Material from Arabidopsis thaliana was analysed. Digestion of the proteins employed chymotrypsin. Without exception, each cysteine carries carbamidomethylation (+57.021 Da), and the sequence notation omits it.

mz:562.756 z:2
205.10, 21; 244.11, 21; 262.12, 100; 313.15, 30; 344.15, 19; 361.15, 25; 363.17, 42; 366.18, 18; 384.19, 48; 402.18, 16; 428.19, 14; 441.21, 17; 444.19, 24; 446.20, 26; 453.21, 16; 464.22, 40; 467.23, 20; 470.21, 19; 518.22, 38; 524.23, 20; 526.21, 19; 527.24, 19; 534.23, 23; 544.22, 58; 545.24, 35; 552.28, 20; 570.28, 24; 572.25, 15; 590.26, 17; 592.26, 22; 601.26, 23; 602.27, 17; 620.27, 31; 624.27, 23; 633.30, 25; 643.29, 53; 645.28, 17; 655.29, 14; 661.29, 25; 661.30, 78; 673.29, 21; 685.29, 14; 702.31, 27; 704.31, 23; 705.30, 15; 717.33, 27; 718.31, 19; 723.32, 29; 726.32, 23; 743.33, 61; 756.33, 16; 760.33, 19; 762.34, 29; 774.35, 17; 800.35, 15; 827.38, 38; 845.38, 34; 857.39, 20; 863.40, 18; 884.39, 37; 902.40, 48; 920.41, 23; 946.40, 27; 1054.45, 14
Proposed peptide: AAGTTCVTTGW
Match confidence: 99%
Alternative assignments: nothing close
Molecular formula: C47H73N13O17S; Theoretical neutral mass: 1123.4968 Da; Matched intensity: 42%; Cleavages seen: 5 of 10; From protein: Chymotrypsinogen A (P00766); Protein positions: 131-141; Protein's organism: Bos taurus; Neutral mass: 1123.497 Da
What each peak is: y1 (205.10), y2 (262.12), y3 (363.17), y4 (464.22), y6 (723.32), b7 (661.30), b8 (762.34), b9 (863.40), b10 (920.41), y2-H2O (244.11), y4-H2O (446.20), y6-H2O (705.30), b5-H2O (384.19), b6-H2O (544.22), b7-H2O (643.29), b9-H2O (845.38), b10-H2O (902.40), a7 (633.30), internal TCV (361.15)